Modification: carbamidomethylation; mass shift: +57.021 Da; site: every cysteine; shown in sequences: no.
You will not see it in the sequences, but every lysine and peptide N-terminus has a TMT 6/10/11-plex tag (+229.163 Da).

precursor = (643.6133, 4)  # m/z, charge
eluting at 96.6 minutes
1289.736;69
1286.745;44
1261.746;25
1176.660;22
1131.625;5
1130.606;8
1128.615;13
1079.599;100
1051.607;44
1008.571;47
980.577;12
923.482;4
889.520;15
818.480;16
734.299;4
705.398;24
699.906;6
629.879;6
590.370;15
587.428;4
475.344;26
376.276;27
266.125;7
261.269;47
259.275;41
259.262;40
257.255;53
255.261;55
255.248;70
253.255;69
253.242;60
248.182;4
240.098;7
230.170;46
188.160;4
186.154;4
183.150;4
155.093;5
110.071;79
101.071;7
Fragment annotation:
101.071,immonium Q
110.071,immonium H
230.170,tag ion
266.125,HQ internal
376.276,y1
475.344,y2
587.428,b1
590.370,y3
705.398,y4
818.480,y5
889.520,y6
980.577,a4
1008.571,b4
1051.607,a5
1079.599,b5
1128.615,y8-NH3
1176.660,b6
1261.746,a7
1289.736,b7
Assignment: KCFNAPLHQQALDDVK
Reliability: almost certain
Modifications: only the fixed ones | Theoretical neutral mass: 2570.4248 Da | Matched intensity: 52% | Backbone bonds with an ion: 11 of 15 | Neutral mass: 2570.424 Da | Residues the ladder does not order: C2-N4, H8-Q10

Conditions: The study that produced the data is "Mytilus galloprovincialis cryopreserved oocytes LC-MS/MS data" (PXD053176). Sample species: Mytilus galloprovincialis. Recorded for this sample: material: oocytes; multiplexed conditions: seawater control, DMSO 1.5 M, ethylene glycol 1.5 M, each cryoprotectant with flash freezing or monitored slow freezing; fraction: 6. The protein sample was treated with trypsin for digestion. MS/MS acquired on LTQ Orbitrap Elite.